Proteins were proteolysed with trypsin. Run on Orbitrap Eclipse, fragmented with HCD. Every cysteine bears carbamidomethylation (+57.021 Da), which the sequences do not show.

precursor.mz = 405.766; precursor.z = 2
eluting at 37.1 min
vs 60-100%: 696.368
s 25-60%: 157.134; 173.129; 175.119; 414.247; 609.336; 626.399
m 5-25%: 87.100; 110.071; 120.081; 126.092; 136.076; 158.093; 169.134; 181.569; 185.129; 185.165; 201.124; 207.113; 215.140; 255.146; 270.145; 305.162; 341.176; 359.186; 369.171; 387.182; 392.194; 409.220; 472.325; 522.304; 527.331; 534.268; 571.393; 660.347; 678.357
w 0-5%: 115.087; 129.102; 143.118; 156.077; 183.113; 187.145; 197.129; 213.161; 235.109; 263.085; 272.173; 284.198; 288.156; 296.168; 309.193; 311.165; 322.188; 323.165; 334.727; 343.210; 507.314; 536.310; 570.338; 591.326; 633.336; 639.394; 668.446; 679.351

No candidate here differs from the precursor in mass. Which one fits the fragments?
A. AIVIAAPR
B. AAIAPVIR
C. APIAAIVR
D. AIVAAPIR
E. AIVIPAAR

A
Totals of matched b and y ions: 8 for A, 3 for B, 1 for C, 5 for D and 6 for E.

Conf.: secure, 99%
Ions assigned: [(157.13, "a2"), (158.09, "y1-17"), (175.12, "y1"), (185.13, "b2"), (255.15, "y2-17"), (272.17, "y2"), (284.20, "b3"), (343.21, "y3"), (414.25, "y4"), (527.33, "y5"), (626.40, "y6")]